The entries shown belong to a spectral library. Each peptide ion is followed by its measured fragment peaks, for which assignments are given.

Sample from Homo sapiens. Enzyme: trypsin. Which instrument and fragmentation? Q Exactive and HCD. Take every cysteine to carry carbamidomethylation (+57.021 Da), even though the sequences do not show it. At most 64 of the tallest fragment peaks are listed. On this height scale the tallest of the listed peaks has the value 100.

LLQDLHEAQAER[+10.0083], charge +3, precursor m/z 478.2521
mz:101.0712 ab:19.08 = imm(Q)
mz:102.0551 ab:7.78 = imm(E)
mz:104.0531 ab:27.47
mz:110.0715 ab:42.07 = imm(H)
mz:117.1020 ab:5.52
mz:120.0808 ab:15.77
mz:129.1021 ab:21.59
mz:130.0868 ab:6.24
mz:131.1176 ab:5.42
mz:133.0426 ab:5.73
mz:136.0754 ab:5.22
mz:137.1034 ab:5.85
mz:137.1161 ab:24.51
mz:143.0813 ab:100.00
mz:145.0968 ab:8.47
mz:147.1121 ab:11.20
mz:155.1278 ab:7.48
mz:167.0553 ab:6.93
mz:171.1491 ab:12.03
mz:173.1281 ab:5.30
mz:185.1270 ab:21.88 = y(1)
mz:191.0845 ab:45.07
mz:193.0794 ab:6.36
mz:197.1282 ab:8.76
mz:199.1804 ab:37.57 = a(2)
mz:200.1393 ab:4.86
mz:201.1225 ab:5.58
mz:219.0790 ab:13.71
mz:226.0813 ab:10.32
mz:235.0914 ab:7.71
mz:239.0942 ab:8.07
mz:242.1496 ab:5.23
mz:244.0926 ab:8.56
mz:246.0906 ab:14.81
mz:246.1264 ab:9.03
mz:248.1604 ab:9.91
mz:251.1500 ab:7.31
mz:267.1086 ab:6.53
mz:274.1221 ab:4.84
mz:299.0602 ab:6.68
mz:339.1662 ab:4.84
mz:357.1723 ab:8.91 = y(6)^2+
mz:359.1837 ab:5.58
mz:376.2184 ab:6.06
mz:385.2081 ab:7.65 = y(3)
mz:425.7050 ab:20.73 = y(7)^2+
mz:426.2015 ab:7.39
mz:449.2104 ab:7.58
mz:482.2485 ab:5.76 = y(8)^2+
mz:489.3069 ab:6.06
mz:513.2645 ab:5.45 = y(4)
mz:539.7600 ab:5.31 = y(9)^2+
mz:584.3011 ab:28.30 = y(5)
mz:594.7833 ab:12.29 = y(10)-18^2+
mz:595.2802 ab:14.60 = y(10)-17^2+
mz:603.3470 ab:8.94
mz:604.3521 ab:12.49
mz:712.3376 ab:4.49
mz:713.3409 ab:33.15 = y(6)
mz:734.3834 ab:11.54
mz:735.3865 ab:23.46
mz:850.4020 ab:17.10 = y(7)
mz:963.4787 ab:5.08 = y(8)
mz:1078.4966 ab:6.88 = y(9)
Estimated probability: 99%

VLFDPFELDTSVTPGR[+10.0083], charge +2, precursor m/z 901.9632
mz:102.0551 ab:2.26 = imm(E)
mz:110.0715 ab:10.45
mz:120.0808 ab:41.31 = imm(F)
mz:129.1021 ab:2.55
mz:130.0863 ab:4.14
mz:147.1125 ab:4.79
mz:185.1289 ab:9.68 = y(1)
mz:185.1645 ab:100.00 = a(2)
mz:201.1225 ab:1.86 = int VT
mz:213.0874 ab:2.48 = int DP
mz:213.1593 ab:77.69 = b(2)
mz:217.1331 ab:29.25 = int PF-28
mz:233.1644 ab:5.03
mz:243.1327 ab:2.02 = int EL
mz:245.1282 ab:20.72 = int PF
mz:260.1954 ab:1.83
mz:263.1013 ab:4.82 = int FD
mz:277.1179 ab:5.72 = int FE
mz:315.2056 ab:5.87
mz:321.1782 ab:8.42
mz:338.2017 ab:2.05
mz:339.2008 ab:48.44 = y(3)
mz:346.1769 ab:1.90
mz:360.1543 ab:6.43 = int FDP
mz:374.1701 ab:24.90 = int PFE
mz:376.1873 ab:10.44 = int LFD
mz:396.2215 ab:4.64
mz:440.2483 ab:29.39 = y(4)
mz:473.2390 ab:2.20 = int LFDP
mz:475.2539 ab:8.29 = b(4)
mz:487.2553 ab:10.69 = int PFEL
mz:488.2520 ab:2.07
mz:489.1946 ab:9.30 = int DPFE
mz:504.3193 ab:2.49
mz:539.3178 ab:7.49 = y(5)
mz:551.2549 ab:4.80
mz:586.3232 ab:2.07
mz:602.2772 ab:14.71 = int PFELD
mz:626.3483 ab:17.26 = y(6)
mz:655.8310 ab:6.56 = y(12)-18^2+
mz:664.3353 ab:4.75
mz:664.8376 ab:13.35 = y(12)^2+
mz:703.3258 ab:2.49 = int PFELDT
mz:709.3870 ab:2.24 = y(7)-18
mz:726.3948 ab:2.18
mz:727.3943 ab:45.02 = y(7)
mz:749.3486 ab:2.44
mz:779.3651 ab:8.62
mz:824.4012 ab:2.11
mz:842.4213 ab:39.31 = y(8)
mz:848.4103 ab:1.98 = b(7)
mz:878.4309 ab:10.31
mz:954.4975 ab:2.12
mz:955.5046 ab:44.02 = y(9)
mz:961.4955 ab:7.04 = b(8)
mz:1066.5259 ab:4.69 = y(10)-18
mz:1084.5470 ab:32.84 = y(10)
mz:1231.6134 ab:16.16 = y(11)
mz:1284.6384 ab:1.88
mz:1310.6331 ab:4.99
mz:1327.6458 ab:7.43
mz:1328.6664 ab:78.56 = y(12)
mz:1443.6868 ab:19.10 = y(13)
mz:1590.7546 ab:8.60 = y(14)
Estimated probability: 99%